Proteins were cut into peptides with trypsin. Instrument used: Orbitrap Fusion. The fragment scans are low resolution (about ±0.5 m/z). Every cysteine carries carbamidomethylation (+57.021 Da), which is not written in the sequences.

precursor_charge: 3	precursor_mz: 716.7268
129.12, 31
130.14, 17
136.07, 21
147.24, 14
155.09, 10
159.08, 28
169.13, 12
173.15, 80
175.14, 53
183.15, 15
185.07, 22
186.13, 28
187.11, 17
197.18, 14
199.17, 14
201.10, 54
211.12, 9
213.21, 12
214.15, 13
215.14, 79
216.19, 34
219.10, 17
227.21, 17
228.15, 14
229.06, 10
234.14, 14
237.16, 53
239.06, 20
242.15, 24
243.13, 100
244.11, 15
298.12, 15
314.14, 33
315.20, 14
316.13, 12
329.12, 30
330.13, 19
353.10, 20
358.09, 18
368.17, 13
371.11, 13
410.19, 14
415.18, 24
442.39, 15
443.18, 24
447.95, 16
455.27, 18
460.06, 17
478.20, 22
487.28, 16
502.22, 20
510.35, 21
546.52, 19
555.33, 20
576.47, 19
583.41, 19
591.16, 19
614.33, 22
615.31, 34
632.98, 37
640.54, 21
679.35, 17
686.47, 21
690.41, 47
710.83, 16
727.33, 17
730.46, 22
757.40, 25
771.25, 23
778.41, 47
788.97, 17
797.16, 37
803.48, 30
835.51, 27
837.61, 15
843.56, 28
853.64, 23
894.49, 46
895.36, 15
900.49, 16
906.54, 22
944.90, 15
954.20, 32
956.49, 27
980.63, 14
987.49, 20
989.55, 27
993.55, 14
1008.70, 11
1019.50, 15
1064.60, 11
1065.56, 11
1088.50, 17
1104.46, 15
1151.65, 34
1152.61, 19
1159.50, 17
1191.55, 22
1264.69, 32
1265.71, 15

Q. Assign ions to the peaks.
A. 147.24 = y1 +K | 487.28 = y5 | 615.31 = y6 +Q | 686.47 = y7 +A | 757.40 = y8 +A | 894.49 = y9 +H | 993.55 = y10 +V | 1064.60 = y11 +A | 1151.65 = y12 +S | 576.47 = y12++ | 1264.69 = y13 +L | 632.98 = y13++ | 797.16 = y16++ +TNL | 853.64 = y17++ +I | 243.13 = b2 +LE | 314.14 = b3 +A | 443.18 = b4 +E | 129.12 = y1-H2O | 215.14 = a2 | 415.18 = a4 | 710.83 = parent-H2O+++ | 895.36 = y9 isotope | 1152.61 = y12 isotope | 1265.71 = y13 isotope

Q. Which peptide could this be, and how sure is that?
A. LEAEITNLLSAVHAAQGPSVK, probability 99%

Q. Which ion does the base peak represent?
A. The peak at m/z 243.13 is the ion b2, which here means the first 2 residues (LE), charge 1+.

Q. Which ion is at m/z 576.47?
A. You are looking at y12++ at m/z 576.47, which corresponds to the last 12 residues (SAVHAAQGPSVK), charge 2+.

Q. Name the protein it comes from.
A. Polyketide synthase (pks, Q3L885), residues 2848 to 2868.